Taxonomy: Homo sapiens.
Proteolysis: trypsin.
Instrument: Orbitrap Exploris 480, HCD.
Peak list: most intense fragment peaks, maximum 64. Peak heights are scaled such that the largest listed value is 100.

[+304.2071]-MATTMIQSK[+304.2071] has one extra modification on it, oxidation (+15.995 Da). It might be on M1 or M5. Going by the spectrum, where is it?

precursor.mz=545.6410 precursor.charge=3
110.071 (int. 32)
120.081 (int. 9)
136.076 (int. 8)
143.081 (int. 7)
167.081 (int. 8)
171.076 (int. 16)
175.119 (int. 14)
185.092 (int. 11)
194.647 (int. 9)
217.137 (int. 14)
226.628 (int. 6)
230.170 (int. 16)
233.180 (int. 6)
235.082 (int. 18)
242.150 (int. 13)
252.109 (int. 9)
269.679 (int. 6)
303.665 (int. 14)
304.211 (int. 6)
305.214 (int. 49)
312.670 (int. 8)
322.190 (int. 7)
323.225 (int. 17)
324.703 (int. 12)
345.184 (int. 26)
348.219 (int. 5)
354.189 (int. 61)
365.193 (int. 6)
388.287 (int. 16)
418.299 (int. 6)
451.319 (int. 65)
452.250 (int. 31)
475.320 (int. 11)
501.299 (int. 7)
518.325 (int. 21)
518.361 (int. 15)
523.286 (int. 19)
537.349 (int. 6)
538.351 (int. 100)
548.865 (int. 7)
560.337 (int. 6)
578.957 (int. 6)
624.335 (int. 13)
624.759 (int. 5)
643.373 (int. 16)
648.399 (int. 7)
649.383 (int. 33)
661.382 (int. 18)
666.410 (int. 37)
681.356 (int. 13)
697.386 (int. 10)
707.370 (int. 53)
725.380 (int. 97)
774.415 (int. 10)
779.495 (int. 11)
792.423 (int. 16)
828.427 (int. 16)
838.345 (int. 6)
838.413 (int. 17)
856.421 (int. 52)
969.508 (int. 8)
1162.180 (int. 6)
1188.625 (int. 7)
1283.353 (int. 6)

ion(s): b1 at 452.250, b2 at 523.286 and b4 at 725.380 | fits: M1 | does not fit: M5. Site = M1; peptide = [+304.2071]-M[+15.9949]ATTMIQSK[+304.2071].

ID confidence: confident
Peak labels:
451.319: y1 +K[+304.2071]
538.351: y2 +S
269.679: y2²⁺
666.410: y3 +Q
779.495: y4 +I
452.250: b1 +[+304.2071]-M[+15.9949]
523.286: b2 +A
624.335: b3 +T
725.380: b4 +T
856.421: b5 +M
969.508: b6 +I
648.399: y3-H2O
649.383: y3-NH3
324.703: y3-H2O²⁺
560.337: b3-CH4SO
661.382: b4-CH4SO
707.370: b4-H2O
792.423: b5-CH4SO
838.413: b5-H2O
697.386: a4
828.427: a5
242.150: IQ internal
305.214: cleaved tag